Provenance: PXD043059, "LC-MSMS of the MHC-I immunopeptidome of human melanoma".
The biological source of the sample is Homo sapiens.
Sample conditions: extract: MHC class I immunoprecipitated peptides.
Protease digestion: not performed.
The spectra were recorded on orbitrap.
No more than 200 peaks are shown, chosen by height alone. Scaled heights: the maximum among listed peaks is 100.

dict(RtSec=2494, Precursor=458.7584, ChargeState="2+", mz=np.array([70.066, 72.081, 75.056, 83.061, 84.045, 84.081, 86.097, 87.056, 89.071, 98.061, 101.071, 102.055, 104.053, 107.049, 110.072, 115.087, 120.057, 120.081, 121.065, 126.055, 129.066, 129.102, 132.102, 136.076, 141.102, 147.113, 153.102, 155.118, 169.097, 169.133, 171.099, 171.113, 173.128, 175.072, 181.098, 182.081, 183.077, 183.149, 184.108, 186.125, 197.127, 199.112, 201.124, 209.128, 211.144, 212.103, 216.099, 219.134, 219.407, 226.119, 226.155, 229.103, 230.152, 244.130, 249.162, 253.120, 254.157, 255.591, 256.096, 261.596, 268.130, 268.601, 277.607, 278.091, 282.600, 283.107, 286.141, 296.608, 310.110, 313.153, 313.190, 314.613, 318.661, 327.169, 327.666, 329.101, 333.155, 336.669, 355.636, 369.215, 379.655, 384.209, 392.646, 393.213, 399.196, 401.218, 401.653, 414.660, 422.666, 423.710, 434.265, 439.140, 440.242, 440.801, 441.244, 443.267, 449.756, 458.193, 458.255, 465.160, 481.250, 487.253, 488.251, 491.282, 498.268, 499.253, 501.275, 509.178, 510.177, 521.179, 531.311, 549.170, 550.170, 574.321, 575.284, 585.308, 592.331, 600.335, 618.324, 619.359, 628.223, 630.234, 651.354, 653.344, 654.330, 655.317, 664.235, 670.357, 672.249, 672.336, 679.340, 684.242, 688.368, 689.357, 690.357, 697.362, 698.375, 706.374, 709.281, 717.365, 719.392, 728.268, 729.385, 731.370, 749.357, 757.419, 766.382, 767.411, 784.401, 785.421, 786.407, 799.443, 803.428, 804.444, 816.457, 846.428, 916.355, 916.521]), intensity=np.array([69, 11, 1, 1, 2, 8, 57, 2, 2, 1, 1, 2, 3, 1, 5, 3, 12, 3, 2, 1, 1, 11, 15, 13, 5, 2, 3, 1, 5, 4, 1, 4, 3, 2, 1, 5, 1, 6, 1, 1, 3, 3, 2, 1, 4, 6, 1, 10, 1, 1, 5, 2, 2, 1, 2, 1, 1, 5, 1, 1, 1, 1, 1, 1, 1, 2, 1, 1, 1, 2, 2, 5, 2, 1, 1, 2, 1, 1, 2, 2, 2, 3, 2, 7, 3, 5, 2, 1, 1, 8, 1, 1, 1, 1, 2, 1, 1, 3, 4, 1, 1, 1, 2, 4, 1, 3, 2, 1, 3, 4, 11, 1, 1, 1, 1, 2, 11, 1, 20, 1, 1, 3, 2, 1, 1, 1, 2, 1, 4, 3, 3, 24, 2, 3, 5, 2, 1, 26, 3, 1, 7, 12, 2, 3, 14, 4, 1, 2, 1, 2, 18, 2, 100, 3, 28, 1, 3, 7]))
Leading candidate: KTNGSSPLL
Conf.: very likely, 90%
Chemical formula: C39H69N11O14; Calculated mass: 915.5025 Da; Error: -0.3 ppm; Protein's organism: Homo sapiens
Peak assignments: 70.066 (imm. P), 86.097 (imm. L/I), 132.102 (y1), 84.081 (imm. K-NH3), 393.213 (b8^2+), 916.521 (prec), 401.218 (b4), 672.336 (b7), 384.209 (b8-H2O^2+), 785.421 (b8), 230.152 (b2), 87.056 (imm. N), 488.251 (b5), 767.411 (b8-H2O), 327.666 (b7-H2O^2+), 327.169 (b3-NH3), 336.669 (b7^2+), 654.330 (b7-H2O), 655.317 (b7-NH3), 575.284 (b6), 449.756 (prec-H2O^2+)